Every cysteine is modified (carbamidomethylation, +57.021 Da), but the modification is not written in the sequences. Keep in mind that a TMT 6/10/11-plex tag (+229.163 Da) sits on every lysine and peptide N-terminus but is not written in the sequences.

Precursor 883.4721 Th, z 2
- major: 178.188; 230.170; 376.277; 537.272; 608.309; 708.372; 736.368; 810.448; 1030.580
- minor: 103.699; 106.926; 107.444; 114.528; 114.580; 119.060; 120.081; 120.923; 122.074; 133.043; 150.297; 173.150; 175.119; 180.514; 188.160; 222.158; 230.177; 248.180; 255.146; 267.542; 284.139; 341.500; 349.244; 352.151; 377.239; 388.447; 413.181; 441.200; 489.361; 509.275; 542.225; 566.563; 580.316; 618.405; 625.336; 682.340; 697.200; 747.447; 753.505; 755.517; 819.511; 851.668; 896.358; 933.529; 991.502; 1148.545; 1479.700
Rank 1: FCAQPWEEIK
How sure: 0.99
Molecular formula: C76[13C]8H126N16[15N]2O21S
Matched intensity: 51%
Backbone bonds with an ion: 9 of 9
Precursor neutral mass: 1764.930 Da
Fragment ions: 120.081 -> F immonium, 133.043 -> C(cam) immonium, 230.170 -> tag ion, 349.244 -> a1, 376.277 -> y1, 377.239 -> b1, 413.181 -> internal PWE, 489.361 -> y2, 509.275 -> a2, 537.272 -> b2, 542.225 -> internal PWEE, 580.316 -> a3, 608.309 -> b3, 618.405 -> y3, 708.372 -> a4, 736.368 -> b4, 747.447 -> y4, 933.529 -> y5, 1030.580 -> y6, 1148.545 -> b7

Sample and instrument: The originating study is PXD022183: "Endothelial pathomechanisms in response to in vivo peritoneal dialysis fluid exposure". Sample species: Homo sapiens. Proteins were subjected to digestion with trypsin. Precursors were fragmented using HCD; instrument: Q Exactive.